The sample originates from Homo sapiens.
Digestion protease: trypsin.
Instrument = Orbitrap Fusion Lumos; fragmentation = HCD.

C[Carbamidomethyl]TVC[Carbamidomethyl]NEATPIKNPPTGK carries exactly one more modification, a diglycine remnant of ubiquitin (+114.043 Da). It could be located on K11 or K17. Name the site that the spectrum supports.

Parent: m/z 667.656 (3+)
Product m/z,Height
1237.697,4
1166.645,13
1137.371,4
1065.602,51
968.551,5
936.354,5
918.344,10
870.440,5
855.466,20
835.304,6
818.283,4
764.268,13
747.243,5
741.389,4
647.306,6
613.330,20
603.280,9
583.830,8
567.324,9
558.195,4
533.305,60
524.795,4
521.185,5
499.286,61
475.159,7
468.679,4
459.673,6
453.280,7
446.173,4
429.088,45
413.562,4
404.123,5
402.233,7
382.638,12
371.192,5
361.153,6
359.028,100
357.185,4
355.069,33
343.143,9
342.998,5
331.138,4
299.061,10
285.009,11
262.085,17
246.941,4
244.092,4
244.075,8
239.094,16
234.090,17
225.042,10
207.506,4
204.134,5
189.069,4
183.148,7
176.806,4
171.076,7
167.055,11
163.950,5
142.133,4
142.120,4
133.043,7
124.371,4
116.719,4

Looking at y2 at 204.134, y4 at 402.233 and y5 at 499.286, the match is with K11, not with K17. The modification resides on K11; written in full, C[Carbamidomethyl]TVC[Carbamidomethyl]NEATPIK[GG]NPPTGK.

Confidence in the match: secure
Fragment assignments:
mz,ion
204.134,y2
402.233,y4
499.286,y5
613.330,y6
855.466,y7
968.551,y8
1065.602,y9
533.305,y9^2
1166.645,y10
583.830,y10^2
1237.697,y11
870.440,y15^2
262.085,b2
361.153,b3
521.185,b4
764.268,b6
835.304,b7
936.354,b8
524.795,y9-NH3^2
244.075,b2-H2O
343.143,b3-H2O
747.243,b6-NH3
818.283,b7-NH3
918.344,b8-H2O
133.043,a1
234.090,a2
244.092,NE internal
357.185,K[GG]N internal
404.123,C[Carbamidomethyl]NE internal
453.280,PIK[GG] internal
475.159,C[Carbamidomethyl]NEA internal
567.324,PIK[GG]N internal